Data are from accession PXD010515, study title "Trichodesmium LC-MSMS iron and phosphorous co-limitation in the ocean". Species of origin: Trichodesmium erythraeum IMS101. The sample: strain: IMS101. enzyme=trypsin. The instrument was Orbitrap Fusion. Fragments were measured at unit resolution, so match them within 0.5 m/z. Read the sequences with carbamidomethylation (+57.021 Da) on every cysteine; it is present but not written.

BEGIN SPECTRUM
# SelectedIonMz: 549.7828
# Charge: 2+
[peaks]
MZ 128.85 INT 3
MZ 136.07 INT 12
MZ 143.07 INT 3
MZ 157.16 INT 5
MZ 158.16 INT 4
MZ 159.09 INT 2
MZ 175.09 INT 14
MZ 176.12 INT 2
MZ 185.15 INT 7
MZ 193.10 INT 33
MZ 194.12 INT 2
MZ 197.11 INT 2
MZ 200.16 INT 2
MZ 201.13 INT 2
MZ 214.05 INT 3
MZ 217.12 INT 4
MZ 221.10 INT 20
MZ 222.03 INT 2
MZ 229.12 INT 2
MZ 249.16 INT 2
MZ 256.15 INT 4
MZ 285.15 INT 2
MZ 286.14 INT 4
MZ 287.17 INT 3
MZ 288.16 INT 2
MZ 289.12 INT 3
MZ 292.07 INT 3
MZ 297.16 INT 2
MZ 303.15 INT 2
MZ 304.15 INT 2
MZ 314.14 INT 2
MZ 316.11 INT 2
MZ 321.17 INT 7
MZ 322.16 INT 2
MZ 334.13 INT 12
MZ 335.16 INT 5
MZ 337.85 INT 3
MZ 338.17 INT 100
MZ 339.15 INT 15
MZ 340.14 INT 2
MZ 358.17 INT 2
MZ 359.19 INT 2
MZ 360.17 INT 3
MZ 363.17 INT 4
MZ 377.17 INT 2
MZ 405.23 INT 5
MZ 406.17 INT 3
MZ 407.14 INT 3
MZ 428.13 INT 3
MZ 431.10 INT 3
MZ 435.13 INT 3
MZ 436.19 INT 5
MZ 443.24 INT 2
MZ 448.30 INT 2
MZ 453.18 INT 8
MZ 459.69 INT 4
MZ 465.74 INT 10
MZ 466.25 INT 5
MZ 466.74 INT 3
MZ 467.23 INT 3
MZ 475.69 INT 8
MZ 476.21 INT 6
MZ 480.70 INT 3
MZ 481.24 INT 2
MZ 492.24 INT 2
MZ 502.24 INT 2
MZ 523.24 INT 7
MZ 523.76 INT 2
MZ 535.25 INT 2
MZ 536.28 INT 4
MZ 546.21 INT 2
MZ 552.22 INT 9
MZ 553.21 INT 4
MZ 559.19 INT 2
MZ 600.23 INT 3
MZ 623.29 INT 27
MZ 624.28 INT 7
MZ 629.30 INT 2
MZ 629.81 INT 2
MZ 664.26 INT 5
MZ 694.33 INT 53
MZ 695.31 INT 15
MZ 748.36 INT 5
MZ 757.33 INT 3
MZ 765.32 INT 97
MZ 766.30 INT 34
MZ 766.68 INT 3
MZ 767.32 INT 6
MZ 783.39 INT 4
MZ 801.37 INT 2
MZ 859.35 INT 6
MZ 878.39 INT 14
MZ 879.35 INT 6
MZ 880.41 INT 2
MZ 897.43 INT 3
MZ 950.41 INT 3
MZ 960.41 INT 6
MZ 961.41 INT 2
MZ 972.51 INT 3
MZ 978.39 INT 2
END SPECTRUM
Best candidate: none found
Observed mass: 1097.551 Da